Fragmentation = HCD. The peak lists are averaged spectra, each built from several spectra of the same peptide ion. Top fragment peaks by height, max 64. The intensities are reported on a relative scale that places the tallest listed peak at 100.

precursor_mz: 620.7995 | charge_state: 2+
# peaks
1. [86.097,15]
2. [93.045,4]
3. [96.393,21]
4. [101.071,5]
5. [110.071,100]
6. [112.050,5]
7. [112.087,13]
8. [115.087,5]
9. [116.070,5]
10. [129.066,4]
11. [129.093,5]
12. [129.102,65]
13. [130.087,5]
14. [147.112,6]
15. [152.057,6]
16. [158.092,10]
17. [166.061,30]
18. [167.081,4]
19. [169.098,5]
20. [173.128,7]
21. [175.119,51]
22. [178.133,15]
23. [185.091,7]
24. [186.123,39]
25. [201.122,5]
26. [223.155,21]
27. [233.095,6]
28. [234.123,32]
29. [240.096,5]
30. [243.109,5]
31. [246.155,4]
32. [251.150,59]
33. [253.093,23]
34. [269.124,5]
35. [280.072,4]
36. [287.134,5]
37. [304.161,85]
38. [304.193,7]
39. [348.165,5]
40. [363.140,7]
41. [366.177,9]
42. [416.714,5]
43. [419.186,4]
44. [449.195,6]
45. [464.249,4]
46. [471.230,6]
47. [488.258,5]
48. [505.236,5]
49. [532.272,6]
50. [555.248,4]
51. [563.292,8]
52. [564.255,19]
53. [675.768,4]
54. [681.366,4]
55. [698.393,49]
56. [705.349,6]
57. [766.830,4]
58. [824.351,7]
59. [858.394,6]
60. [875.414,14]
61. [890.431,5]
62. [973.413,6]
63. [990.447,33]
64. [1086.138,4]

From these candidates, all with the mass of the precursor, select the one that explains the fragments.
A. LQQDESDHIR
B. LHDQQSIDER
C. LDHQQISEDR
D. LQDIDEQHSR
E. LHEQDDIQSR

LHDQQSIDER, option B.

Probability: 99%
What each peak is: imm(L/I) 86.097, imm(Q) 101.071, imm(H) 110.071, imm(R-NH3) 112.087, y1-NH3 158.092, SI-CO internal 173.128, y1 175.119, SI internal 201.122, a2 223.155, b2 251.150, HD internal 253.093, y2-NH3 287.134, y2 304.161, b3-H2O 348.165, b3 366.177, y3 419.186, y4 532.272, y9-H2O++ 555.248, y9++ 564.255, y7-NH3 858.394, y7 875.414, y8-NH3 973.413, y8 990.447